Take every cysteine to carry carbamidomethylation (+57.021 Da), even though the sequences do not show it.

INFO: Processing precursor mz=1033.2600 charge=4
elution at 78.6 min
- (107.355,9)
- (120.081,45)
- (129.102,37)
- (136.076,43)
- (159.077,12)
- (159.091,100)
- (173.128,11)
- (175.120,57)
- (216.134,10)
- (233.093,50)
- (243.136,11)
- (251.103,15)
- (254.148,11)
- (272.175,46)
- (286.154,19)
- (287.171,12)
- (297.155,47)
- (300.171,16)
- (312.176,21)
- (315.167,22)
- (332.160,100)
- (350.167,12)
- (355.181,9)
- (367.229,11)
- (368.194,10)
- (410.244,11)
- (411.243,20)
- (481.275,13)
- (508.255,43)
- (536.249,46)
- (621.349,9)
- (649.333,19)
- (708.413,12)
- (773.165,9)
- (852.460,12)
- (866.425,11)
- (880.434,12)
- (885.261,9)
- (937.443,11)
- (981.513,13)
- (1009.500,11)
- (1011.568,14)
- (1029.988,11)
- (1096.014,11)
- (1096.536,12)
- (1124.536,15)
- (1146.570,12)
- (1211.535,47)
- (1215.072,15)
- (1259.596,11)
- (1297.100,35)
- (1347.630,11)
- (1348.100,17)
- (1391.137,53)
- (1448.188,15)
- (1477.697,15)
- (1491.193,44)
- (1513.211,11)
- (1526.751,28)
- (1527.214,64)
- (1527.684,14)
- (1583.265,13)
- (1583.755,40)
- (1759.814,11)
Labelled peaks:
imm. F: 120.08
imm. Y: 136.08
imm. W: 159.09
y1: 175.12
b2-H2O: 233.09
b2: 251.10
y2: 312.18
int(IGGS): 315.17
b3-H2O: 332.16
b3: 350.17
y3: 411.24
a4: 508.26
b4: 536.25
b5: 649.33
y8: 852.46
y9: 981.51
y10: 1096.54
y11: 1259.60
Peptide: YSVWIGGSILASLSTFQQM[Oxidation]WITKQEYDEAGP[Oxidation]SIVHR, probability 0.25

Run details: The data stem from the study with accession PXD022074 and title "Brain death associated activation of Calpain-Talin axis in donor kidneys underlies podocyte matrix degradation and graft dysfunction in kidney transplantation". Sample species: Homo sapiens. The study asks whether proteolytic degradation of podocyte cytoskeletal proteins in kidneys donated after brain death relates to post-transplant graft dysfunction. Pooled donor kidney biopsies from suboptimal and good outcome groups were separated by SDS-PAGE, and gel lanes were cut into slices for protein topography and migration analysis (PROTOMAP). Each pool was run in two aliquot lanes. Recorded for this sample: run type: fraction series; material: kidney cortex biopsy, pooled; fraction: gel slice 15. Proteins were subjected to digestion with trypsin. Data acquired on Q Exactive HF.